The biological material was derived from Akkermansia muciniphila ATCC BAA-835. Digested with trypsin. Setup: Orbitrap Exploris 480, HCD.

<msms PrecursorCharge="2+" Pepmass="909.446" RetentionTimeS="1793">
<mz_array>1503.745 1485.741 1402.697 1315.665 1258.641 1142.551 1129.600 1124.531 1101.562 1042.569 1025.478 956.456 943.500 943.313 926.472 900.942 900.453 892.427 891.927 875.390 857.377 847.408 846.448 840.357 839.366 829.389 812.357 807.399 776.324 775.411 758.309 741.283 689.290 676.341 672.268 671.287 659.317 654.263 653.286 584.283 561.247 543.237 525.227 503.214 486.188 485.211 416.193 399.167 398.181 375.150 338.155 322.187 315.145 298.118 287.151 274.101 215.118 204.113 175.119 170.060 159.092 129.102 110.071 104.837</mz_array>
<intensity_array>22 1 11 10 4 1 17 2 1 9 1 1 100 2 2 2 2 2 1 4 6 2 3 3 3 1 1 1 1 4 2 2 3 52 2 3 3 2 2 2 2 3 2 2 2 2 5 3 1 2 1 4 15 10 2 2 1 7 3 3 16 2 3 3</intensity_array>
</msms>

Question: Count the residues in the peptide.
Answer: It contains 16 residues.

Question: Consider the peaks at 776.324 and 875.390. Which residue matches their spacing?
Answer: Observed difference: 99.066. Matching residue: valine (V). Residue mass: 99.068.

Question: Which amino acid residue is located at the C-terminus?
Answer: That is arginine (R).

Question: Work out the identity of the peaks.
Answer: 175.119 [y1] | 322.187 [y2] | 676.341 [y5] | 775.411 [y6] | 846.448 [y7] | 943.500 [y8] | 1042.569 [y9] | 1129.600 [y10] | 1258.641 [y11] | 1315.665 [y12] | 1402.697 [y13] | 1503.745 [y14] | 315.145 [b2] | 416.193 [b3] | 689.290 [b6] | 776.324 [b7] | 875.390 [b8] | 1142.551 [b11] | 659.317 [y5-NH3] | 926.472 [y8-NH3] | 1485.741 [y14-H2O] | 807.399 [y15-H2O++] | 298.118 [b2-NH3] | 398.181 [b3-H2O] | 399.167 [b3-NH3] | 485.211 [b4-H2O] | 672.268 [b6-NH3] | 758.309 [b7-H2O] | 857.377 [b8-H2O] | 1025.478 [b10-H2O] | 1124.531 [b11-H2O] | 287.151 [a2] | 274.101 [SGE internal] | 375.150 [TSGE internal] | 159.092 [imm W]

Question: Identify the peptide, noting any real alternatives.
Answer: WQTSGESVPAVPQEFR
Match confidence: near certain